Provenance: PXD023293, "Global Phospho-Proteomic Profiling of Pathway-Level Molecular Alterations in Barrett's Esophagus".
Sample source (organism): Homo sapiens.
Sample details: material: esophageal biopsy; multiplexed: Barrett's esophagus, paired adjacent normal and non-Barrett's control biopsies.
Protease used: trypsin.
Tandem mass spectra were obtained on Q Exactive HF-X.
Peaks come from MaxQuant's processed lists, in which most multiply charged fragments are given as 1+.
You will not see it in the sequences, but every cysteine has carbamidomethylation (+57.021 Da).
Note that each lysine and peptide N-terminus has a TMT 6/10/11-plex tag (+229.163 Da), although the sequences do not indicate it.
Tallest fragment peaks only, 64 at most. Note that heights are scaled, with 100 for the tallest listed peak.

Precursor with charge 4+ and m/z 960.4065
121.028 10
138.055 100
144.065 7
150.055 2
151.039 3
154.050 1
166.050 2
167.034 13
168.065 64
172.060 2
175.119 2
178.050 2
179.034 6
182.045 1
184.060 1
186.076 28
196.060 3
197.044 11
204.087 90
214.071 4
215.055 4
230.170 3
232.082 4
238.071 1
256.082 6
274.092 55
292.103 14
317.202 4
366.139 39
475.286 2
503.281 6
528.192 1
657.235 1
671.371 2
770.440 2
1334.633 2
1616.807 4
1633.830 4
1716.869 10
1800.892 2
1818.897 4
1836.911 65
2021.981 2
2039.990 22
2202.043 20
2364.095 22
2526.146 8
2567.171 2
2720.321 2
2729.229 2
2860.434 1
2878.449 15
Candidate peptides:
#1 SWPAVGN(+2204.77)CSSALR [highly likely, 90%]
Modifications: an N-glycan of composition HexNAc4Hex5NeuAc2 on N7
Theoretical neutral mass: 3837.5970 Da
Precursor mass error: -0.0 ppm
Intensity explained: 82%
Neutral mass: 3837.597 Da
Order not shown by the fragments: P3-A4, G6-L12
Explained peaks:
  175.119 y1
  317.202 b1
  503.281 b2
  671.371 b4
  770.440 b5
  475.286 a2
  138.055 HexNAc fragment oxonium
  144.065 HexNAc fragment oxonium
  168.065 HexNAc-2H2O oxonium
  186.076 HexNAc-H2O oxonium
  204.087 HexNAc oxonium
  274.092 NeuAc-H2O oxonium
  292.103 NeuAc oxonium
  366.139 HexHexNAc oxonium
  528.192 Hex2HexNAc oxonium
  657.235 HexHexNAcNeuAc oxonium
  1633.830 Y0
  1836.911 Y1
  2039.990 Y2
  2202.043 Y3
  2364.095 Y4
  2526.146 Y5
  230.170 cleaved tag